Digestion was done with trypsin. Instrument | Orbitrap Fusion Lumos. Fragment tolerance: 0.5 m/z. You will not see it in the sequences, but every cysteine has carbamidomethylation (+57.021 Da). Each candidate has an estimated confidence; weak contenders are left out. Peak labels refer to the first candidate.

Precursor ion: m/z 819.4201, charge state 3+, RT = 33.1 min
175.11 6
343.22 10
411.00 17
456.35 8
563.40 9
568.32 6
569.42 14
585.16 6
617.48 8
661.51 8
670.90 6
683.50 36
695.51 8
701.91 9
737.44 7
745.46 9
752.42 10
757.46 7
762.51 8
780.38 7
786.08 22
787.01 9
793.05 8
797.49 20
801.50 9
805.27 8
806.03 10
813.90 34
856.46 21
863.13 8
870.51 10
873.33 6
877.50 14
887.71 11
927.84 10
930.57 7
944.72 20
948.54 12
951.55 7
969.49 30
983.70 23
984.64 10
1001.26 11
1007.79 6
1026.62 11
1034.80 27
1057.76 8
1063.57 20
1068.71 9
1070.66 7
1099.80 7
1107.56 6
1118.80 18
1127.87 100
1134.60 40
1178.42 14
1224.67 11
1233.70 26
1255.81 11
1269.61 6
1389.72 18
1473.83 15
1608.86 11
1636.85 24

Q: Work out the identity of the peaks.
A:
mz,ion
1127.87,y20^2+
683.50,y6
813.90,precursor-H2O^3+
1034.80,y18^2+
1636.85,b15
983.70,y8
786.08,y21^3+
944.72,b17^2+
1118.80,y20-H2O^2+
411.00,y7^2+
1473.83,b14
569.42,y5
1178.42,y21^2+
887.71,b16^2+
1001.26,b18^2+
752.42,y20^3+
343.22,y3
984.64,y8 iso1
927.84,y16^2+
701.91,b13^2+
863.13,y15^2+
456.35,y4
1057.76,b19^2+
737.44,b14^2+
670.90,y12^2+

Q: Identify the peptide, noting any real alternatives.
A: TTGETLEDRLTANAYHNILPAR [confident]

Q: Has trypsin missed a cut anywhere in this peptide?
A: 1 altogether: after R9.

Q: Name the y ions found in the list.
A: y3, y4, y5, y6, y7, y8, y12, y15, y16, y18, y20 and y21.